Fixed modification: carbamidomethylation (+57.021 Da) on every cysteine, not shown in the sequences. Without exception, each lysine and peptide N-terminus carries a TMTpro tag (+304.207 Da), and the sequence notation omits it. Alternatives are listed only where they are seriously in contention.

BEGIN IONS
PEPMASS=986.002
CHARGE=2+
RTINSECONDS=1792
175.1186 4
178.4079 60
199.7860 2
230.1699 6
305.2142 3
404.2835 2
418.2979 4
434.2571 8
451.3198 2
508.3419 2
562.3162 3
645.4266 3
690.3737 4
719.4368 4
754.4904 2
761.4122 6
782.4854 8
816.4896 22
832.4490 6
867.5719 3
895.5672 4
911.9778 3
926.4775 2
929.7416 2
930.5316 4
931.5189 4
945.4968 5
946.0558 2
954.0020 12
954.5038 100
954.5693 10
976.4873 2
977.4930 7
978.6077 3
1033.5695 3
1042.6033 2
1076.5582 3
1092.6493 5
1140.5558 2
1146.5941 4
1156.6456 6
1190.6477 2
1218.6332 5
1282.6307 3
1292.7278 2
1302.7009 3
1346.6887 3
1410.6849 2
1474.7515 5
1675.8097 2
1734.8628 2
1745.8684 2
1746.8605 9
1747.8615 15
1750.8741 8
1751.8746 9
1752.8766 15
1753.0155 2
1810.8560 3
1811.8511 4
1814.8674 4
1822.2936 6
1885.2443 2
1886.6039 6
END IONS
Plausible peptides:
#1 EQQAAVTSSIM[+15.9949]QAMR (prob. 45%)
#2 EQQAAVTSSIMQAM[+15.9949]R (prob. 45%)
Protein: Enhancer of mRNA-decapping protein 4 (EDC4, Q6P2E9) | Organism: Homo sapiens
Ion assignments, taking the likeliest candidate: y1 at 175.1186; intact tag at 305.2142; b1 at 434.2571; b2 at 562.3162; b3 at 690.3737; b4 at 761.4122; b5 at 832.4490; b6 at 931.5189; precursor-CH4SO++ at 954.0020; y9-CH4SO at 976.4873; precursor-NH3++ at 977.4930; y11-CH4SO at 1146.5941

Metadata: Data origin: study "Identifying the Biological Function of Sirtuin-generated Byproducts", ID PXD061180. Taxon: Homo sapiens. The sample: strain: HCT116; material: cell lysate; extract: soluble fraction after 48-58 °C heat gradient; multiplexed treatments: water control, O-acetyl-ADP-ribose, ADP-ribose, nicotinamide, NAD, AMP (1 mM each). Cleavage enzyme: trypsin. Acquisition: HCD on Orbitrap Fusion Lumos.